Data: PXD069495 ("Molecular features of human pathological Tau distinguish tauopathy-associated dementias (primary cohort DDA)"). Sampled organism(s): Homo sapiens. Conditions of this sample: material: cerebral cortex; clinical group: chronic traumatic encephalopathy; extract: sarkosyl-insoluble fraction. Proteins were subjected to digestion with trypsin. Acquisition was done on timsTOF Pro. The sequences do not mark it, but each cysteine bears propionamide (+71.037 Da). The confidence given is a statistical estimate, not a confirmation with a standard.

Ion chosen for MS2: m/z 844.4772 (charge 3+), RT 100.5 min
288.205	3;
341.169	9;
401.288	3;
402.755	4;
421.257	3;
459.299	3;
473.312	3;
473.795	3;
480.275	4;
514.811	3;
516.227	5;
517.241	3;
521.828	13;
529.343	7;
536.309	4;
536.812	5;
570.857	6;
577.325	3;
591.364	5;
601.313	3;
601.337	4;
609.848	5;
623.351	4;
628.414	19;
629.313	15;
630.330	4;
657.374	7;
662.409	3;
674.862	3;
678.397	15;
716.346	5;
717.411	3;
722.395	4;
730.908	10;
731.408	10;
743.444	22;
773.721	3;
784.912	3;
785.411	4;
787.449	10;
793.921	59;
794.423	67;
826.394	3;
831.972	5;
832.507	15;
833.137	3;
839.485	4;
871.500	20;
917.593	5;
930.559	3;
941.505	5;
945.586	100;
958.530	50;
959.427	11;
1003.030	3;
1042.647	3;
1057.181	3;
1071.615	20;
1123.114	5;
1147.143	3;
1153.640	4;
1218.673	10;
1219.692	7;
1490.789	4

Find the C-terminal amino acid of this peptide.
Arginine, symbol R.

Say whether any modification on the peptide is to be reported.
Nope.

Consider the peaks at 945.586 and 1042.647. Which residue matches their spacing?
That is a gap of 97.061, so it matches proline (P) (residue mass 97.053).

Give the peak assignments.
y2 at 288.205; y3 at 401.288; int LGIH at 421.257; int PPCF at 516.227; b10++ at 521.828; y4 at 529.343; y9++ at 536.309; y9++ isotope at 536.812; y10-NH3++ at 601.337; y10++ at 609.848; y5 at 628.414; int PPCFL at 629.313; b12++ at 657.374; b6 at 662.409; int PPCFLS at 716.346; b13-NH3++ at 722.395; b13++ at 730.908; b13++ isotope at 731.408; y6 at 743.444; y13-H2O++ at 784.912; y13-NH3++ at 785.411; b14++ at 787.449; y13++ at 793.921; y13++ isotope at 794.423; b8 at 832.507; y7 at 871.500; a9 at 917.593; y8-NH3 at 941.505; b9 at 945.586; y8 at 958.530; b10 at 1042.647; y9 at 1071.615; y10 at 1218.673

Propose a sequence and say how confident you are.
LQLGIHGLIPPCFLSQDVQLLR (99%)